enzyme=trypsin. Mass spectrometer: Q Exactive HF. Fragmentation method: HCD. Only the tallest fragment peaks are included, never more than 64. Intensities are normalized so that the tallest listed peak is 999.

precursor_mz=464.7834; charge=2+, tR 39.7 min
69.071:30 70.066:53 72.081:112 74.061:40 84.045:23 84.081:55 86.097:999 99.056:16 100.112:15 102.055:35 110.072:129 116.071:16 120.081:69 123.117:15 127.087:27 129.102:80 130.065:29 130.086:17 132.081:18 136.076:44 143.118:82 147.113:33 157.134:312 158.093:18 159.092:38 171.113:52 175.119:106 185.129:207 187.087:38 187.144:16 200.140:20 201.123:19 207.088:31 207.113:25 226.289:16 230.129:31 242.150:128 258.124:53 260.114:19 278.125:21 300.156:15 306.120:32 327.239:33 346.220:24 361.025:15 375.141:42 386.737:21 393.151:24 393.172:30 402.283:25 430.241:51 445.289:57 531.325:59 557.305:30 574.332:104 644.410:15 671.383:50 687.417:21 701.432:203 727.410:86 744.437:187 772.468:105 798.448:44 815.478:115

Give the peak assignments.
[(175.119, "y1"), (346.220, "y2"), (445.289, "y3"), (574.332, "y4"), (687.417, "y5"), (744.437, "y6"), (815.478, "y7"), (185.129, "b2"), (242.150, "b3"), (158.093, "y1-17"), (557.305, "y4-17"), (727.410, "y6-17"), (798.448, "y7-17"), (157.134, "a2"), (143.118, "internal-GL-28"), (171.113, "internal-GL"), (300.156, "internal-GLE"), (72.081, "V immonium"), (84.045, "E-18 immonium"), (86.097, "L/I immonium"), (102.055, "E immonium")]

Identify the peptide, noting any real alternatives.
IAGLEVK(+43.01)R
ID confidence: 0.90

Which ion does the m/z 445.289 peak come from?
mz=445.289; ion=y3; description=the last 3 residues (VKR), charge 1+

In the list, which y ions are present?
y1, y2, y3, y4, y5, y6 and y7.

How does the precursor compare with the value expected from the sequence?
The error is +2.2 ppm relative to the theoretical m/z of 464.7824.

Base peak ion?
The peak at m/z 86.097 is L/I immonium: the immonium ion of leucine or isoleucine.